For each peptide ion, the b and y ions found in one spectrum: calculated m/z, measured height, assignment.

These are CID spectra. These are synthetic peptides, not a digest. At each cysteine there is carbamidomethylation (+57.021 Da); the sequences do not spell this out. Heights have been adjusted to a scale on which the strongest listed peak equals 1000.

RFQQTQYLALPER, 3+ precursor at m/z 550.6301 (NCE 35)
• (625.338, 1000) b10^2
• (585.336, 704) y5
• (401.214, 690) y3
• (533.277, 586) b8^2
• (568.796, 554) b9^2
• (514.298, 424) y4
• (476.735, 246) b7^2
• (560.294, 205) b4
• (698.420, 185) y6
• (861.483, 144) y7
• (431.245, 130) y7^2
• (789.400, 112) b6
• (952.464, 99) b7
• (395.204, 56) b6^2
• (349.713, 52) y6^2
• (331.174, 39) b5^2
• (1136.585, 23) b9
• (495.274, 22) y8^2
• (257.653, 20) y4^2
• (661.342, 19) b5
• (432.235, 14) b3
• (738.386, 14) b12^2
• (201.111, 13) y3^2
• (673.857, 12) y11^2
• (673.864, 12) b11^2
• (304.162, 12) y2
• (304.177, 12) b2
• (1065.548, 10) b8
• (609.828, 8) y10^2
• (175.119, 8) y1
• (293.171, 8) y5^2
• (989.541, 6) y8
• (1249.669, 3) b10
• (747.391, 2) y12^2
• (280.651, 1) b4^2
• (1090.589, 1) y9
• (216.621, 1) b3^2
• (545.798, 1) y9^2

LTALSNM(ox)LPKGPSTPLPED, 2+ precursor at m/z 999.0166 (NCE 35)
• (1137.579, 1000) y11
• (1637.893, 720) b16
• (1427.756, 511) b14
• (360.140, 421) y3
• (570.277, 280) y5
• (860.455, 224) b8
• (1250.663, 167) y12
• (912.431, 150) y9
• (932.498, 136) b18^2
• (1142.624, 105) b11
• (819.450, 82) b16^2
• (1598.773, 81) y15
• (1326.709, 80) b13
• (1085.602, 80) b10
• (855.409, 79) y8
• (671.325, 78) y6
• (856.432, 73) y16^2
• (1511.741, 66) y14
• (1397.698, 65) y13
• (747.371, 59) b7
• (891.951, 55) y17^2
• (1040.526, 48) y10
• (942.475, 39) y18^2
• (957.507, 32) b9
• (1239.677, 32) b12
• (867.977, 31) b17^2
• (473.224, 15) y4
• (799.890, 14) y15^2
• (399.260, 13) b4
• (600.335, 12) b6
• (762.908, 10) b15^2
• (486.292, 10) b5
• (756.374, 9) y14^2
• (569.293, 9) y11^2
• (714.382, 9) b14^2
• (1524.809, 8) b15
• (758.357, 6) y7
• (1711.857, 5) y16
• (620.342, 4) b12^2
• (699.353, 3) y13^2
• (286.176, 2) b3
• (543.305, 1) b10^2
• (1782.894, 1) y17
• (1734.946, 1) b17
• (1863.988, 1) b18

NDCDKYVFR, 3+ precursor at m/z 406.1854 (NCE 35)
• (494.239, 1000) y7^2
• (322.187, 887) y2
• (551.753, 836) y8^2
• (421.256, 563) y3
• (584.319, 209) y4
• (390.108, 149) b3
• (292.663, 136) y4^2
• (230.077, 117) b2
• (448.184, 109) b7^2
• (414.224, 99) y6^2
• (211.132, 90) y3^2
• (633.230, 82) b5
• (796.293, 81) b6
• (175.119, 73) y1
• (398.650, 65) b6^2
• (356.711, 64) y5^2
• (505.135, 26) b4
• (317.118, 21) b5^2
• (161.597, 11) y2^2
• (521.719, 7) b8^2
• (895.361, 2) b7
• (827.441, 1) y6
• (712.414, 1) y5